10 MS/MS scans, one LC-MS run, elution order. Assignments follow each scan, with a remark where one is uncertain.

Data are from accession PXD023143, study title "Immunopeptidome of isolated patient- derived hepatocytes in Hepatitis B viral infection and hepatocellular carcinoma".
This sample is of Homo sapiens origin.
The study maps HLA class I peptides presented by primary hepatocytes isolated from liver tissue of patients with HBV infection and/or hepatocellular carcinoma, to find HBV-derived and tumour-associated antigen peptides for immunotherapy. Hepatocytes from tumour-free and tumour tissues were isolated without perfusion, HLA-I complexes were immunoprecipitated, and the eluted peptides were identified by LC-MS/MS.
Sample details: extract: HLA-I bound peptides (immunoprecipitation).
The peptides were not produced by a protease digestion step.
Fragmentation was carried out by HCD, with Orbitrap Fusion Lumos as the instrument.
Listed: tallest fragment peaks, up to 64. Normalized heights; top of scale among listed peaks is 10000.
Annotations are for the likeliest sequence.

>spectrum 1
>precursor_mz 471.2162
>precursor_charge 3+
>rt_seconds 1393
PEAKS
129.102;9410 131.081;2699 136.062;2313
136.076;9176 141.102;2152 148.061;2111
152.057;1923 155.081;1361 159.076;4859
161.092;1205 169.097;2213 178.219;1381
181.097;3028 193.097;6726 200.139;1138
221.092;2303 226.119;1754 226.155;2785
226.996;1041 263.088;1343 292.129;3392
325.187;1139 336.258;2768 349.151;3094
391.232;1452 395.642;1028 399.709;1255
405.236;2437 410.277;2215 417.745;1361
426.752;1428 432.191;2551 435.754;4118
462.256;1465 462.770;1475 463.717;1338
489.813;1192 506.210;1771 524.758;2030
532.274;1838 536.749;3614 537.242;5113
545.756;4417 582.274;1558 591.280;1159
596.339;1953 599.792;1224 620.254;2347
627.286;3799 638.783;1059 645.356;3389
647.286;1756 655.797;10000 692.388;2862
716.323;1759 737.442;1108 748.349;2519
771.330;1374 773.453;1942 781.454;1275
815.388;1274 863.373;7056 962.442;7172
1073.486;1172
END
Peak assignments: 148.061 y(1); 263.088 y(2); 506.210 y(4); 620.254 y(5); 748.349 y(6); 863.373 y(7); 432.191 y(7) 2+; 962.442 y(8); 545.756 y(9) 2+; 627.286 y(10) 2+; 655.797 y(11) 2+; 159.076 b(2); 536.749 y(9)-H2O 2+; 537.242 y(9)-NH3 2+; 647.286 y(11)-NH3 2+; 131.081 a(2); 193.097 internal GY-CO; 221.092 internal GY; 292.129 internal YQ; 349.151 internal GYQ; 136.076 Y immonium
ID: TGYQVDKNKDDE
Certainty: 99%
Theoretical neutral mass: 1410.6263 Da | Share of listed intensity explained: 51% | Order not shown by the fragments: K9-D10

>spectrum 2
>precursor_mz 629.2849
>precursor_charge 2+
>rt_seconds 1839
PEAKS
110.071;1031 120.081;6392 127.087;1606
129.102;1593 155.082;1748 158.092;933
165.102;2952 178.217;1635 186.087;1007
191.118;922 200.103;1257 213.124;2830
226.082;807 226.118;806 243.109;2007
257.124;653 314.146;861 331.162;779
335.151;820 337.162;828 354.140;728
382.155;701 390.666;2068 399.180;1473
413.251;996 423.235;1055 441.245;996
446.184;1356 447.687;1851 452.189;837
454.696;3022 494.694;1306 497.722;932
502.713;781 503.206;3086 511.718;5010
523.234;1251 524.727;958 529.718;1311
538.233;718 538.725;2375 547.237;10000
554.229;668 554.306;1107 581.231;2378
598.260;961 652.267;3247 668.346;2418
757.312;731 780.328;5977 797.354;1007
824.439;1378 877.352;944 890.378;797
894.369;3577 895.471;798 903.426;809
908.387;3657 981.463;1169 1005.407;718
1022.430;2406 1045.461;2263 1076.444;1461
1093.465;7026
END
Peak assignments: none made
ID: not identified

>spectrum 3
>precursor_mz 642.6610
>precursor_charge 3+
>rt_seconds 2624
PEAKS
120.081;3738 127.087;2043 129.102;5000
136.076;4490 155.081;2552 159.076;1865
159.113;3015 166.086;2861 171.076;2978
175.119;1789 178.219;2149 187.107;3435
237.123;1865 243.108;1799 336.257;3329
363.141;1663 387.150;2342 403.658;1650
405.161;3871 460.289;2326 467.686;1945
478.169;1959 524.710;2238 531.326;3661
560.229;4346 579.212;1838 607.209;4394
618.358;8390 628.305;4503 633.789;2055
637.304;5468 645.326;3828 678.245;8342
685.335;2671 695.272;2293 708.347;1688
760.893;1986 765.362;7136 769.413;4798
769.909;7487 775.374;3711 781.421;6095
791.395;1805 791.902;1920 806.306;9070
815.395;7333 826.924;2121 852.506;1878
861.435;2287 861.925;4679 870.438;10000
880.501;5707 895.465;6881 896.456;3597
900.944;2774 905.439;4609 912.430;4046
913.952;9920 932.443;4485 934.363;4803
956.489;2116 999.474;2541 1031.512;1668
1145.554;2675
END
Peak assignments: none made
ID: unidentified

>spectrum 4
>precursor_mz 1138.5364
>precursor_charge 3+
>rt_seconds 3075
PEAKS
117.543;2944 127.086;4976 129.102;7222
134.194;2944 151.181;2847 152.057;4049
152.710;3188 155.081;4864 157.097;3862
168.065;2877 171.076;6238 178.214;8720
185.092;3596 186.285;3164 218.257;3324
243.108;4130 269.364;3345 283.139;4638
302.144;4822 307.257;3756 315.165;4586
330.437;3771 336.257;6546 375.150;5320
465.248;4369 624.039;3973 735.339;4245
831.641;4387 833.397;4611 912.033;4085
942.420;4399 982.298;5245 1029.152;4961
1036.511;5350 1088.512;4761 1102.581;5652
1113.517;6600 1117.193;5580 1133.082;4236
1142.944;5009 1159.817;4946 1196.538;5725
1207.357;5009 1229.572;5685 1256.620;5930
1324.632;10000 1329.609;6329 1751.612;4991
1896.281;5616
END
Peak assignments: none made
ID: no peptide assigned

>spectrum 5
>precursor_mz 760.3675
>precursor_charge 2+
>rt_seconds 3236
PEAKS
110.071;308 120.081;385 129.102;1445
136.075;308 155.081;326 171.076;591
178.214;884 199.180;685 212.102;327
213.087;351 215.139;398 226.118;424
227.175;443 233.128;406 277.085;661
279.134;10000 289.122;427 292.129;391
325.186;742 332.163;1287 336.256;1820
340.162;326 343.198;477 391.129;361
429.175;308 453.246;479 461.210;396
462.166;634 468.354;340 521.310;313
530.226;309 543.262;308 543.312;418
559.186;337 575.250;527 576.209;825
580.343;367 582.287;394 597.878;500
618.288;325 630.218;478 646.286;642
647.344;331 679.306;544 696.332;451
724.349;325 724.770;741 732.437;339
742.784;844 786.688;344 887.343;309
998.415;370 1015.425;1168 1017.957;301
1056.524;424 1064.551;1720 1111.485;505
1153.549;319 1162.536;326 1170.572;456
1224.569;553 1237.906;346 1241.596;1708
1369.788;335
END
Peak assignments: 279.134 y(2); 227.175 b(2); 468.354 b(4); 1056.524 b(9); 1170.572 b(10); 1241.596 b(11); 1224.569 b(11)-NH3; 199.180 a(2); 136.075 Y immonium
ID: IIKIEDDNDNAPY
Certainty: 90%
Theoretical neutral mass: 1518.7202 Da | Share of listed intensity explained: 34% | Order not shown by the fragments: K3-I4, E5-D9, P12-Y13

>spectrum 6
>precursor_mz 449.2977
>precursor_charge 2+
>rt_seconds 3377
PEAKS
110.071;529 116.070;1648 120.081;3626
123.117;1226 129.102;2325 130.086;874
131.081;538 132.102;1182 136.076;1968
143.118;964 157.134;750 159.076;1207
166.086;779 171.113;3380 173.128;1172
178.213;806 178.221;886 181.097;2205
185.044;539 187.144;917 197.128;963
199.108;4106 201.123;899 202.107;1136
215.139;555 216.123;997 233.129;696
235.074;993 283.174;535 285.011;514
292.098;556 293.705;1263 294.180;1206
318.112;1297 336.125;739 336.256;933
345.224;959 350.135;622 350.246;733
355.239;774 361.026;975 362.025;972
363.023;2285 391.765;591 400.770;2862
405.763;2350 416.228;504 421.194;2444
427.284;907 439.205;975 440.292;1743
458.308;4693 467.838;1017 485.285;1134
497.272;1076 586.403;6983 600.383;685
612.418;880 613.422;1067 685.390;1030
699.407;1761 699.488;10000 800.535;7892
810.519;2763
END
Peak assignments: none made
ID: no peptide assigned

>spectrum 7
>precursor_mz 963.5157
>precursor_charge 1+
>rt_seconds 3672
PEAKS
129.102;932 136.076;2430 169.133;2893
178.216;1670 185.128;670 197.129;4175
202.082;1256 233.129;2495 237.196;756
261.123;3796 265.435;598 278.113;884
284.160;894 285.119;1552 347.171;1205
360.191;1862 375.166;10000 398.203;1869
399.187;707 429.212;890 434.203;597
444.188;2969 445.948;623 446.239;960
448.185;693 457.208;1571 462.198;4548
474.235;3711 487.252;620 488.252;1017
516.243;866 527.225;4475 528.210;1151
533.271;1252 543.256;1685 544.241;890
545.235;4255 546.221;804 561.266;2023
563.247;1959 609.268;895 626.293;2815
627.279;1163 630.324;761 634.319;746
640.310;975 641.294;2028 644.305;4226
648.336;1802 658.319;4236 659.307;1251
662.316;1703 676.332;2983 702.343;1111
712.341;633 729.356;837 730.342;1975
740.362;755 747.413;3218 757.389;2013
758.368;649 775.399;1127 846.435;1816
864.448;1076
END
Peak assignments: 864.448 y(8); 197.129 b(2); 360.191 b(3); 474.235 b(4); 561.266 b(5); 662.316 b(6); 775.399 b(7); 846.435 b(8); 457.208 b(4)-NH3; 543.256 b(5)-H2O; 544.241 b(5)-NH3; 644.305 b(6)-H2O; 757.389 b(7)-H2O; 758.368 b(7)-NH3; 169.133 a(2); 446.239 a(4); 533.271 a(5); 634.319 a(6); 375.166 internal PYN; 462.198 internal PYNS; 563.247 internal PYNST; 676.332 internal PYNSTL; 136.076 Y immonium
ID: VPYNSTLAV
Certainty: 98%
Theoretical neutral mass: 962.5073 Da | Share of listed intensity explained: 47% | Order not shown by the fragments: none

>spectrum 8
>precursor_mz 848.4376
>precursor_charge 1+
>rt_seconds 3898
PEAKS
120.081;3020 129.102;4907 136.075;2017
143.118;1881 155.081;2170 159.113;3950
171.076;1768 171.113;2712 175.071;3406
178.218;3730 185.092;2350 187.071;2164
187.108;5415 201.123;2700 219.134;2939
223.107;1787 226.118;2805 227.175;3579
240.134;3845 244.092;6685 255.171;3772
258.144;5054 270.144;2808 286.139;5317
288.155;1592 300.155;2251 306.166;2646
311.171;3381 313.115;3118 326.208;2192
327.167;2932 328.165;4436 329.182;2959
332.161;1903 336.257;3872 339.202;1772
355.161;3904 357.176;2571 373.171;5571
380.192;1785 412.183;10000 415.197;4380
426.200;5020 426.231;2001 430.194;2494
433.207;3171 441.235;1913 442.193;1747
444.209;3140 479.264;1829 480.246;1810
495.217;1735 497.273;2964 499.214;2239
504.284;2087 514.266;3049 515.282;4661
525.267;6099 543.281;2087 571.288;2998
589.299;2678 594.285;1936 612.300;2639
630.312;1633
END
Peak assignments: 219.134 y(2); 306.166 y(3); 187.108 b(2); 258.144 b(3); 373.171 b(4); 430.194 b(5); 543.281 b(6); 630.312 b(7); 201.123 y(2)-H2O; 288.155 y(3)-H2O; 355.161 b(4)-H2O; 412.183 b(5)-H2O; 525.267 b(6)-H2O; 612.300 b(7)-H2O; 159.113 a(2); 515.282 a(6); 244.092 internal ADG; 286.139 internal VAD; 357.176 internal ADGL
ID: SVADGLSSL
Certainty: 90%
Theoretical neutral mass: 847.4287 Da | Share of listed intensity explained: 39% | Order not shown by the fragments: S1-V2, S8-L9

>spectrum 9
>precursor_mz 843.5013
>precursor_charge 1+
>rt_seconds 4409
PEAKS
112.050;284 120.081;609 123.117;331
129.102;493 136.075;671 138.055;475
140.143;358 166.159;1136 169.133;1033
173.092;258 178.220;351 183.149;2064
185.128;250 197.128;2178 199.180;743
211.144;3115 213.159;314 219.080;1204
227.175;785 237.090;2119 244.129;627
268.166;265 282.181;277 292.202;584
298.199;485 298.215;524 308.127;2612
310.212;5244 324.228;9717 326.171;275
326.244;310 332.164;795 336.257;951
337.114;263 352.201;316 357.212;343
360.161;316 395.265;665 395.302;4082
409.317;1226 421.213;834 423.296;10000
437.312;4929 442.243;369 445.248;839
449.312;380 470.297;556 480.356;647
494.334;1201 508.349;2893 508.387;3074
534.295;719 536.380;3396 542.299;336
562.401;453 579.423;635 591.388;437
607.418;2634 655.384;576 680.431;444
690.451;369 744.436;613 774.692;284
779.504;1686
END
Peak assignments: 237.090 y(2); 308.127 y(3); 421.213 y(4); 534.295 y(5); 744.436 y(7); 197.128 b(2); 310.212 b(3); 423.296 b(4); 536.380 b(5); 607.418 b(6); 173.092 y(2)-CH4SO; 219.080 y(2)-H2O; 244.129 y(3)-CH4SO; 357.212 y(4)-CH4SO; 470.297 y(5)-CH4SO; 680.431 y(7)-CH4SO; 690.451 b(7)-CH4SO; 169.133 a(2); 395.302 a(4); 508.387 a(5); 579.423 a(6); 779.504 prec-CH4SO; 298.215 internal LIA; 324.228 internal PIL; 332.164 internal IAM(+15.99); 437.312 internal PILI; 445.248 internal LIAM(+15.99); 508.349 internal PILIA; 655.384 internal PILIAM(+15.99)
ID: VPILIAM(+15.99)A
Certainty: 85%
Competing matches: VPLIAIM(+15.99)A (10%)
More than one peptide fits the precursor and some of the fragments.
Theoretical neutral mass: 842.4936 Da | Share of listed intensity explained: 75% | Order not shown by the fragments: M7-A8

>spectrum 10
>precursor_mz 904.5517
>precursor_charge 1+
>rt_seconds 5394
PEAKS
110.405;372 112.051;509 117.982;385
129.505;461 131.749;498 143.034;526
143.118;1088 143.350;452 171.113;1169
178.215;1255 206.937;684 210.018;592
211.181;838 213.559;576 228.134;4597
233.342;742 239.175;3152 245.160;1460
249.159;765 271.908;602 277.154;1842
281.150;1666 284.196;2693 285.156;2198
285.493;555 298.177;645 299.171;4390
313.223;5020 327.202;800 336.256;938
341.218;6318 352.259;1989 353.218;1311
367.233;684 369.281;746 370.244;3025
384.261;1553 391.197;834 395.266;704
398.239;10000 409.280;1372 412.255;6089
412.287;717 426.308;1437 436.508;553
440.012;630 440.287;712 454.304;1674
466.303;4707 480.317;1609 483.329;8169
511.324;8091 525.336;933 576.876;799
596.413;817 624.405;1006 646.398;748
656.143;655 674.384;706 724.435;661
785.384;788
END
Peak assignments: 281.150 y(2); 171.113 b(2); 284.196 b(3); 341.218 b(4); 398.239 b(5); 511.324 b(6); 624.405 b(7); 143.118 a(2); 313.223 a(4); 370.244 a(5); 483.329 a(6); 596.413 a(7); 228.134 internal IGG; 327.202 internal VIGG
ID: AVIGGLIYV
Certainty: 60%
Competing matches: AVLNLLYV (30%)
More than one peptide fits the precursor and some of the fragments.